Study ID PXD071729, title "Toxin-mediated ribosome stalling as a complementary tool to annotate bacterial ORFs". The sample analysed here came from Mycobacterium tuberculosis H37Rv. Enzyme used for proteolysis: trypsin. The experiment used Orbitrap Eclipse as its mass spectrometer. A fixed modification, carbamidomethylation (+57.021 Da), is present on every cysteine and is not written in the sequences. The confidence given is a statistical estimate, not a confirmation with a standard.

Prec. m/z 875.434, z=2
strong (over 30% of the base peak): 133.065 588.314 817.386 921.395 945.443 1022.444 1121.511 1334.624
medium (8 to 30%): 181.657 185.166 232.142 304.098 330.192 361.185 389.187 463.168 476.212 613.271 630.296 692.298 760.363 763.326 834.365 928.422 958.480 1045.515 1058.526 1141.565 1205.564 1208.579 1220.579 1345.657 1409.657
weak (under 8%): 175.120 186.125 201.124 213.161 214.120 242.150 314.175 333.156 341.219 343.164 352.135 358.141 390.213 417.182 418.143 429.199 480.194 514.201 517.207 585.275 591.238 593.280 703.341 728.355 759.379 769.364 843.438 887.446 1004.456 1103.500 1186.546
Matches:
  VIQGFM(ox)IQGGDPTGTGR [99%]
Modified residues: oxidation on M6 | Explained intensity: 39% | Bond coverage: 12 of 16 | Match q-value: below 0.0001 | Source protein: Peptidyl-prolyl cis-trans isomerase A (ppiA, P9WHW3)
Annotated peaks: {"588.314": "y6", "817.386": "y9", "1334.624": "y13-H2O", "945.443": "y10", "760.363": "y8", "1058.526": "y11", "185.166": "a2", "928.422": "y10-NH3", "1409.657": "y14", "1345.657": "y14-CH4SO", "1205.564": "y12", "389.187": "int(M(ox)IQ)", "1141.565": "y12-CH4SO", "232.142": "y2", "390.213": "y4", "352.135": "int(GFM(ox))", "213.161": "b2", "703.341": "y7", "341.219": "b3", "175.120": "y1", "333.156": "int(QGF)", "769.364": "y15^2+", "480.194": "int(QGFM(ox))", "843.438": "parent-CH4SO^2+"}
Looks chimeric with: GMDINVVTSAATDDEGR (2+, m/z 875.90): b3 304.098, y3 361.185, b4 417.182, y4 476.212, y5 591.238, b6 630.296, y7 763.326, y8 834.365, y9 921.395, y10 1022.444, y11 1121.511, y12 1220.579